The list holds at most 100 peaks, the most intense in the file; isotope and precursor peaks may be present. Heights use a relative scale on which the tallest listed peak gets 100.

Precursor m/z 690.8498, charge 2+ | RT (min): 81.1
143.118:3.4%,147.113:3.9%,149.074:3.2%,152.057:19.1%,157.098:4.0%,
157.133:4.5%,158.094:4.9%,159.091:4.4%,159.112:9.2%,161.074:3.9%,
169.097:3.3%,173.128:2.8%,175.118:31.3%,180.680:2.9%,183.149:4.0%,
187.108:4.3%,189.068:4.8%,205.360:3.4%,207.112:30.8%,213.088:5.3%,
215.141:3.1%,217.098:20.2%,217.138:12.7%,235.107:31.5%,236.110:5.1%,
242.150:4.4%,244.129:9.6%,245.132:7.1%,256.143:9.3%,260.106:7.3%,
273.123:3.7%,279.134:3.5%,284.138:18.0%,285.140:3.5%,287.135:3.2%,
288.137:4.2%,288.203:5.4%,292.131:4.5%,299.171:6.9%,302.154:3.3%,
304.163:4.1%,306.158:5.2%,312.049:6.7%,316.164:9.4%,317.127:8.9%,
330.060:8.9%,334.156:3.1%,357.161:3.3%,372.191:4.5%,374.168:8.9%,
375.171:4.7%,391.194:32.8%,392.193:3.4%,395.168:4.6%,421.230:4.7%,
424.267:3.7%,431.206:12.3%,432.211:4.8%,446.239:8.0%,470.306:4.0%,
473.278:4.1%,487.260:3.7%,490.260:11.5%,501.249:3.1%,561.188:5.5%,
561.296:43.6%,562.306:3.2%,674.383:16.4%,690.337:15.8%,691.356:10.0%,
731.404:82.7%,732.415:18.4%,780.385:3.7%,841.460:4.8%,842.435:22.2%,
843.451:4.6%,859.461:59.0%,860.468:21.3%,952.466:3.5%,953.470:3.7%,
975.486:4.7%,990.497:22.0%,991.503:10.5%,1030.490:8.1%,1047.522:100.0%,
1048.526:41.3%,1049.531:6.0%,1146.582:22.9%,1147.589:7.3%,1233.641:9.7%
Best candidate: FSVGMQGIAVSER (99%)
Formula: C59H97N17O19S; Precursor mass error: -1.2 ppm; Share of listed intensity explained: 72%; Backbone bonds with an ion: 12 of 12; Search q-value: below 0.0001; Protein match: 3-methylmercaptopropionyl-CoA dehydrogenase (Rmet_0739, Q1LQF1); Protein positions: 298-310; Residues whose order the peaks leave open: none
Assigned peaks: [(1047.522, "y10"), (731.404, "y7"), (859.461, "y8"), (561.296, "y5"), (1048.526, "y10 iso1"), (391.194, "b4"), (235.107, "b2"), (175.118, "y1"), (207.112, "a2"), (1146.582, "y11"), (842.435, "y8-NH3"), (990.497, "b10"), (860.468, "y8 iso1"), (217.098, "b2-H2O"), (674.383, "y6"), (490.260, "y4"), (991.503, "b10 iso1"), (1233.641, "y12"), (244.129, "int. SVG"), (316.164, "b3-H2O"), (159.112, "int. SV-CO"), (317.127, "int. GMQ"), (374.168, "y3-NH3"), (1030.490, "y10-NH3"), (260.106, "int. MQ"), (1147.589, "y11 iso1"), (299.171, "int. QGI"), (1049.531, "y10 iso2"), (236.110, "b2 iso1"), (158.094, "y1-NH3"), (189.068, "int. GM"), (841.460, "y8-H2O"), (421.230, "y8-H2O^2"), (375.171, "int. SVGM"), (242.150, "int. GIA"), (187.108, "int. SV"), (288.137, "int. VGM"), (304.163, "y2"), (157.098, "int. VG"), (161.074, "int. GM-CO"), (169.097, "int. SV-H2O"), (287.135, "y2-NH3")]

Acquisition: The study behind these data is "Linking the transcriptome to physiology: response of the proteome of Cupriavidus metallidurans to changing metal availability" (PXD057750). This one is from Cupriavidus metallidurans CH34. Sample conditions: medium: Tris-buffered mineral salt medium with sodium gluconate. Peptides were generated by digestion with trypsin. The spectra come from Orbitrap Exploris 480, and fragmentation was by HCD.